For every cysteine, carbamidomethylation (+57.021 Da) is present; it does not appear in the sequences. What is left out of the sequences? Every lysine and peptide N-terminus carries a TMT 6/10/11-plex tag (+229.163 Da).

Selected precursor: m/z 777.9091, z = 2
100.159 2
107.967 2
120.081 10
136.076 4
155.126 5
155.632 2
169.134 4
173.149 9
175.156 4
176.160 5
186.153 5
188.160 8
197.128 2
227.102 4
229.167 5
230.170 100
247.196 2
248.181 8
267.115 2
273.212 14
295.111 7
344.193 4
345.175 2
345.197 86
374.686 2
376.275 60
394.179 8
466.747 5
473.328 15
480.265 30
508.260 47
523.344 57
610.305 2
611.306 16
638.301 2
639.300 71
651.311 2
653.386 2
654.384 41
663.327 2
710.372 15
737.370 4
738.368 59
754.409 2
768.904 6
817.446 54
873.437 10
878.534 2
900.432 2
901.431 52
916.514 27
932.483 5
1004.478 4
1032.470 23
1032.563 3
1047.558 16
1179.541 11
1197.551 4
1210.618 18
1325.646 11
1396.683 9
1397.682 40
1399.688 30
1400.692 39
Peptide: DYMVYMFK (confident)
Elemental formula: C68[13C]8H113N11[15N]2O17S2 | Bonds covered: 7 of 7 | Residues the ladder does not order: none
Annotation: 120.081 is immonium F, 136.076 is immonium Y, 230.170 is tag ion, 267.115 is int YM-CO, 295.111 is int YM, 345.197 is b1, 376.275 is y1, 394.179 is int YMV, 480.265 is a2, 508.260 is b2, 523.344 is y2, 611.306 is a3, 639.300 is b3, 654.384 is y3, 710.372 is a4, 738.368 is b4, 768.904 is prec-H2O²⁺, 817.446 is y4, 873.437 is a5, 901.431 is b5, 916.514 is y5, 1004.478 is a6, 1032.470 is b6, 1047.558 is y6, 1179.541 is b7, 1210.618 is y7

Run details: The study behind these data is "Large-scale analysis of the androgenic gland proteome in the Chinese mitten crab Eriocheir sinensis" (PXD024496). organism=Eriocheir sinensis. Androgenic glands ground in liquid nitrogen, sonicated in lysis buffer, proteins digested; peptides likely fractionated and analysed by LC-MS/MS on a Q Exactive HF. Conditions of this sample: material: androgenic gland. The sample was digested using trypsin. Peptides were fragmented with HCD and the spectra were recorded on Q Exactive HF.